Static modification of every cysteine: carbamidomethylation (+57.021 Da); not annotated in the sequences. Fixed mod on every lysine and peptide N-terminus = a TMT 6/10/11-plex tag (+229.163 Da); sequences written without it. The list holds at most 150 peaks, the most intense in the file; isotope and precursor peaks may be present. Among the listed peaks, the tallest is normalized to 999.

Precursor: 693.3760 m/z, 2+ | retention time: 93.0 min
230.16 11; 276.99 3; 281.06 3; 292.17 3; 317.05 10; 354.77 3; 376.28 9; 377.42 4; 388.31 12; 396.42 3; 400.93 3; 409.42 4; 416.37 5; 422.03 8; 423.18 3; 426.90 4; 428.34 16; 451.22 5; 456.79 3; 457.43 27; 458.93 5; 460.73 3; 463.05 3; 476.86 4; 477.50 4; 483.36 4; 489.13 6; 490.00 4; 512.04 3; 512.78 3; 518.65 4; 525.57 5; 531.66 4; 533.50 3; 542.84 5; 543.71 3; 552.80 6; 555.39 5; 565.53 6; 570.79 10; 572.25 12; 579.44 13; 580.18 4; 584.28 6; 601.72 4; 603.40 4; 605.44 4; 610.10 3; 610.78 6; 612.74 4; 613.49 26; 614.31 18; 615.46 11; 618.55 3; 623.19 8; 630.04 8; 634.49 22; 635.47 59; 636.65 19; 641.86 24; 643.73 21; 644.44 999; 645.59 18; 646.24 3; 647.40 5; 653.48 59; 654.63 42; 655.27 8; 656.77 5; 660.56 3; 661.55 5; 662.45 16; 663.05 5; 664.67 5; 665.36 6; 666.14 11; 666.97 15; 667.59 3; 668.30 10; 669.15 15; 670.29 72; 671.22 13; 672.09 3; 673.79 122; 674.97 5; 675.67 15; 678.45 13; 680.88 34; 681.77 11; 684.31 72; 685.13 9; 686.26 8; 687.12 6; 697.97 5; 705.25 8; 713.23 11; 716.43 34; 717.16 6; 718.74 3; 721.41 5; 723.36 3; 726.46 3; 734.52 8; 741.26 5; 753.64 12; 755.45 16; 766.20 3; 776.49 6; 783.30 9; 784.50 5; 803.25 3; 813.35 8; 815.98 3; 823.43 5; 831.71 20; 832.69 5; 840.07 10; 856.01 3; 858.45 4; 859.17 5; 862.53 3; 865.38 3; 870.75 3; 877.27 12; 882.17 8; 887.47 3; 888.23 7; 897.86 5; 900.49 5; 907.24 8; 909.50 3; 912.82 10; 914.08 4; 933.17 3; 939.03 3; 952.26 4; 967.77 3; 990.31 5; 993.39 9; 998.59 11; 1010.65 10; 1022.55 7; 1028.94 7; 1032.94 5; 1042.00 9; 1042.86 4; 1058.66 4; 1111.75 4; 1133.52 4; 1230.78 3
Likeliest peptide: SAS(+79.97)DINLK
Confidence: favoured
Could also be: ASS(+79.97)DIQVK [outside chance]
Precursor neutral mass: 1384.737 Da
Ions assigned for the first candidate: 457.43: b3-H3PO4; 644.44: parent-H3PO4++; 670.29: b4; 671.22: b4 iso1; 684.31: parent-H2O++; 716.43: y4; 831.71: y5; 832.69: y5 iso1

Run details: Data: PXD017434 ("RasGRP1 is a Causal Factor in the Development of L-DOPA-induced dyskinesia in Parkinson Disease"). The sample was taken from Mus musculus. The study asks how striatal RasGRP1 contributes to L-DOPA-induced dyskinesia in a 6-hydroxydopamine lesioned mouse model of Parkinson disease. Striatum from wild type and RasGRP1 knockout mice treated with L-DOPA was analysed by TMT-labelled phosphoproteomics, with both genotypes multiplexed in each plex. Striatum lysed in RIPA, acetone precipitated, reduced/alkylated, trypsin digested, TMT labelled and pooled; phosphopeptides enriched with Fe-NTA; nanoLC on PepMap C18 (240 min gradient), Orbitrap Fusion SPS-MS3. Sample details: material: striatum; treatment: L-DOPA; extract: phosphopeptide enrichment (Fe-NTA). The proteins were cleaved with trypsin. Mass spectrometer: Orbitrap Fusion. Fragmentation method: CID. Fragment tolerance: 0.5 m/z.